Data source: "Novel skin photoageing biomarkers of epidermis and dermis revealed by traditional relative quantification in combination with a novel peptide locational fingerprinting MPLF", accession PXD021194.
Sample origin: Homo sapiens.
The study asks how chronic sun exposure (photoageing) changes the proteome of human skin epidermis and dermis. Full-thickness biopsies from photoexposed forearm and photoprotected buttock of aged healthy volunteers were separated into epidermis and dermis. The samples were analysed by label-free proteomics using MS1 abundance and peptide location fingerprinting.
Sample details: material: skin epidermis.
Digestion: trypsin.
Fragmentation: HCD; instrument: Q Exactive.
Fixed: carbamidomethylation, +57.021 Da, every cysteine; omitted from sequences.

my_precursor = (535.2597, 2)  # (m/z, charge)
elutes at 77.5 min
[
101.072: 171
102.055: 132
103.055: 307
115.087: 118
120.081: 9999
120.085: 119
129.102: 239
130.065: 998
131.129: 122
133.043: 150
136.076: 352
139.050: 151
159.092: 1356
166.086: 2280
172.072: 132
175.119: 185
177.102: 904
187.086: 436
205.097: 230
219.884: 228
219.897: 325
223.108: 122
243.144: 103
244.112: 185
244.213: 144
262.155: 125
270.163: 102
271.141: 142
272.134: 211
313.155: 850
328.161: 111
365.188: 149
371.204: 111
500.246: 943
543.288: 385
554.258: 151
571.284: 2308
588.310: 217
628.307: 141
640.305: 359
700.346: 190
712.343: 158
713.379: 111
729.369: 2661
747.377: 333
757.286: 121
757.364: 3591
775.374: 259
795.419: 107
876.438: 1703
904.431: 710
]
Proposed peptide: RDVEAWFF 99%
Chemical formula: C52H68N12O13
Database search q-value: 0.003
From protein: Keratin, type I cytoskeletal 15 (KRT15, P19012)
Observed mass: 1068.505 Da
Specificity: one end was not made by the enzyme
Annotated peaks: Imm-F (120.08); b6 (757.36); a6 (729.37); b5 (571.28); y1 (166.09); a7 (876.44); Imm-W (159.09); b4 (500.25); y2 (313.16); b7 (904.43); a5 (543.29); b2 (272.13); b5-NH3 (554.26); Imm-E (102.06); b3 (371.20)